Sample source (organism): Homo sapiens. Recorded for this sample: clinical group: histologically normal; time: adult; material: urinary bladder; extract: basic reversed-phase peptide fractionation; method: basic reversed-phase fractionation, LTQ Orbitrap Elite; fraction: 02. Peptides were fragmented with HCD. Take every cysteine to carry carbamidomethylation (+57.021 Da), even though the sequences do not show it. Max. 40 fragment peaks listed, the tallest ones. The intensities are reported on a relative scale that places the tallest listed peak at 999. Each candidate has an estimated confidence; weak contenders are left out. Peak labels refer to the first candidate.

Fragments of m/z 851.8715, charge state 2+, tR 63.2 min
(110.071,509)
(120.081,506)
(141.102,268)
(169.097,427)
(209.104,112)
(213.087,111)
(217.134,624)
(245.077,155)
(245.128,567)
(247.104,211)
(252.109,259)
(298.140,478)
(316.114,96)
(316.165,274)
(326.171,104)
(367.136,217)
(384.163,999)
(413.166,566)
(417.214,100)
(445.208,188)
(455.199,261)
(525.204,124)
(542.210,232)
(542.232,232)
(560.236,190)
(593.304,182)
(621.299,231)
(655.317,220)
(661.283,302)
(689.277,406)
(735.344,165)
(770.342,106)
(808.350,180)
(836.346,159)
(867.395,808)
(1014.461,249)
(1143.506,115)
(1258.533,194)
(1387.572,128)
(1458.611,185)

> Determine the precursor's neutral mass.
1701.728 Da, calculated as (m/z − 1.00728) × 2.

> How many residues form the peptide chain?
It contains 15 residues.

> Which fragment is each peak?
[(247.104, "y2"), (384.163, "y3"), (455.199, "y4"), (542.232, "y5"), (655.317, "y6"), (770.342, "y7"), (867.395, "y8"), (1014.461, "y9"), (1143.506, "y10"), (1258.533, "y11"), (1387.572, "y12"), (1458.611, "y13"), (245.128, "b2"), (316.165, "b3"), (445.208, "b4"), (560.236, "b5"), (689.277, "b6"), (836.346, "b7"), (367.136, "y3-NH3"), (525.204, "y5-NH3"), (217.134, "a2"), (417.214, "a4"), (661.283, "a6"), (808.350, "a7"), (141.102, "internal PA-CO"), (169.097, "internal PA"), (209.104, "internal AH"), (213.087, "internal PD"), (245.077, "internal ED"), (252.109, "internal HN"), (298.140, "internal PAE"), (316.114, "internal AED"), (326.171, "internal PDL"), (413.166, "internal PAED"), (542.210, "internal PAEDE"), (621.299, "internal PDLSAH"), (110.071, "imm. H"), (120.081, "imm. F")]

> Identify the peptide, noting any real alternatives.
FPAEDEFPDLSAHNN - very strong

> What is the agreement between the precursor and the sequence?
Theoretical m/z 851.8708; mass error +0.8 ppm.

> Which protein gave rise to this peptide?
Creatine kinase B-type (CKB, P12277), residues 14 to 28.

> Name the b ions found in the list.
b2, b3, b4, b5, b6 and b7.

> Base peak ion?
That peak, m/z 384.163, is y3: the last 3 residues (HNN), charge 1+.